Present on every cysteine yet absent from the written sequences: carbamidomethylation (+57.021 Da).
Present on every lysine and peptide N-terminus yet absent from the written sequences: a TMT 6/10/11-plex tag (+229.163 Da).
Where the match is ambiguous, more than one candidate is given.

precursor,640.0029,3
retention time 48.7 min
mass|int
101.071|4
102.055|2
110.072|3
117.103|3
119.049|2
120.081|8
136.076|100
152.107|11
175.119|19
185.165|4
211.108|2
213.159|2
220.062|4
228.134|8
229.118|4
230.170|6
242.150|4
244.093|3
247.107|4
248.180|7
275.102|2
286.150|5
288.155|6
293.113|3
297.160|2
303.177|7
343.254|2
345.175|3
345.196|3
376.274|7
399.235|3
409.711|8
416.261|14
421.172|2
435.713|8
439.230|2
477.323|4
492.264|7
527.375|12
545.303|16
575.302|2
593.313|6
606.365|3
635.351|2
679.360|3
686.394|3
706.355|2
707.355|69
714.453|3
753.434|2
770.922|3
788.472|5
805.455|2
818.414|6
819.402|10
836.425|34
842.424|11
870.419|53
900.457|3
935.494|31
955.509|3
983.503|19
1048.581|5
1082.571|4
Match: DFTNYLVQYELQR - 99%
Modifications: only the fixed ones | Chemical formula: C85[13C]4H133N20[15N]O26 | Theoretical neutral mass: 1916.9835 Da | Error: +1.7 ppm | Share of listed intensity explained: 80% | Bond coverage: 11 of 12 | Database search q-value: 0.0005 | Order not shown by the fragments: Q8-Y9
Annotation: 101.07 (Q immonium), 102.06 (E immonium), 120.08 (F immonium), 136.08 (Y immonium), 175.12 (y1), 185.17 (int(LV-CO)), 213.16 (int(LV)), 228.13 (int(VQ)), 230.17 (whole tag), 242.15 (int(LQ)), 275.10 (int(YE-H2O)), 286.15 (y2-NH3), 293.11 (int(YE)), 303.18 (y2), 345.20 (b1), 399.24 (y3-NH3), 409.71 (y6-H2O++), 416.26 (y3), 421.17 (int(QYE)), 492.26 (b2), 545.30 (y4), 575.30 (b3-H2O), 593.31 (b3), 679.36 (a4), 707.36 (b4), 818.41 (y6-H2O), 819.40 (y6-NH3), 836.43 (y6), 842.42 (a5), 870.42 (b5), 935.49 (y7), 955.51 (a6), 983.50 (b6), 1048.58 (y8), 1082.57 (b7)

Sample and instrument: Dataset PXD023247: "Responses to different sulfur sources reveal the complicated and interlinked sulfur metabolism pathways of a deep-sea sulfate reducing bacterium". The material is from Oceanidesulfovibrio marinus. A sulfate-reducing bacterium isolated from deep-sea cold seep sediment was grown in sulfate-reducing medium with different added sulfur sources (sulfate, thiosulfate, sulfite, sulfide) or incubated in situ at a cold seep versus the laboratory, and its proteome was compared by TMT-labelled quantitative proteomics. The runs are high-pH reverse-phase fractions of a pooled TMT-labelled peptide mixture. The sample: run type: fraction series; strain: CS1; material: cells. Protease: trypsin. The fragmentation method was HCD, and the measurements were made on Q Exactive Plus.